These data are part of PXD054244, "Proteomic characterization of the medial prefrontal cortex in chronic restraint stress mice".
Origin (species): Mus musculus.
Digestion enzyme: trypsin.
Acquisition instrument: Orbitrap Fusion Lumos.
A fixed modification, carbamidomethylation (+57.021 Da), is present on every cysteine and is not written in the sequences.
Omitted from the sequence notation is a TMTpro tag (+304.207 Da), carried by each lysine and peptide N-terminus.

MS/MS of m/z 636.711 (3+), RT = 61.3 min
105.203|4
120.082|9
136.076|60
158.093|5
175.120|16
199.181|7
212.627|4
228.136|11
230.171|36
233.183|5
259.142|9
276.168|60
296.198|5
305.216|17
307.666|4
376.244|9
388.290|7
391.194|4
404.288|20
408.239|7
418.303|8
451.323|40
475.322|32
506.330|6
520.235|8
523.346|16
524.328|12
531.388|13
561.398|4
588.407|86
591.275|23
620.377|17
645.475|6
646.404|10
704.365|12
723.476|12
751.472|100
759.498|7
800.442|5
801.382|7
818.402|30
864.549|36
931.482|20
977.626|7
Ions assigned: {"136.076": "immonium Y", "158.093": "y1-NH3", "175.120": "y1", "228.136": "int. LN", "259.142": "y2-NH3", "276.168": "y2", "305.216": "intact tag", "391.194": "y3", "404.288": "b1", "475.322": "b2", "520.235": "y4", "588.407": "b3", "591.275": "y5", "704.365": "y6", "723.476": "a4", "751.472": "b4", "801.382": "y7-NH3", "818.402": "y7", "864.549": "b5", "931.482": "y8", "977.626": "b6"}
Plausible peptides:
* VALYLLLNLAEDTR (99%)
Chemical formula: C81[13C]7H147N19[15N]2O25
Bonds covered: 13 of 13
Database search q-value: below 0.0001
Species: Mus musculus
Precursor neutral mass: 1907.111 Da
Order taken from the database: none